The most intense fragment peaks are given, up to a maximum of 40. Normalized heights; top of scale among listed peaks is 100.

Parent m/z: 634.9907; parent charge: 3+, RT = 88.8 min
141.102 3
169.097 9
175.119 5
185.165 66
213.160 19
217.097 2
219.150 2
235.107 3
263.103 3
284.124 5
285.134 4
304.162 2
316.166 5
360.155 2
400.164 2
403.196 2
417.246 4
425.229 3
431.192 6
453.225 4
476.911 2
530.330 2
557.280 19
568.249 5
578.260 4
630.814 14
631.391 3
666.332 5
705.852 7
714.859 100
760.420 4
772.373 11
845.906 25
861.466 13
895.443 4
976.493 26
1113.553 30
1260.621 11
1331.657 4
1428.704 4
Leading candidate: LVFDPAFHDTETLLER, probability 99%
Mods: none
Formula: C87H131N21O27
Matched intensity: 96%
Backbone bonds with an ion: 14 of 15
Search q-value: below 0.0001
Neutral mass: 1901.950 Da
Peak identities: 714.86 = y_12^2+, 185.17 = a_2, 1113.55 = y_9, 976.49 = y_8, 845.91 = y_14^2+, 557.28 = y_9^2+, 213.16 = b_2, 630.81 = y_10^2+, 861.47 = y_7, 1260.62 = y_10, 772.37 = y_13^2+, 169.10 = internal-PA, 705.85 = y_12-H2O^2+, 431.19 = internal-FDPA, 175.12 = y_1, 316.17 = internal-PAF, 284.12 = internal-DPA, 568.25 = internal-PAFHD, 666.33 = y_11^2+, 895.44 = y_15^2+, 285.13 = internal-FH, 1428.70 = y_12, 1331.66 = y_11, 760.42 = y_6, 453.23 = internal-PAFH, 417.25 = y_3, 141.10 = internal-PA-CO, 263.10 = internal-FD, 235.11 = internal-FD-CO, 360.16 = internal-FDP, 530.33 = y_4, 304.16 = y_2, 400.16 = internal-FHD

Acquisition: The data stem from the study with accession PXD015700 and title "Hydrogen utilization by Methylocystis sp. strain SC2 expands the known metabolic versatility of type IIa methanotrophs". Sample species: Methylocystis hydrogenophila. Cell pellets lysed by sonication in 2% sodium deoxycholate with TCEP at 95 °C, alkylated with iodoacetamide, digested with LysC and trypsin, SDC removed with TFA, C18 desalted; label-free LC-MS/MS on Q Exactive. Sample conditions: strain: SC2; material: cells. Proteins were proteolysed with trypsin. These spectra were measured on Q Exactive.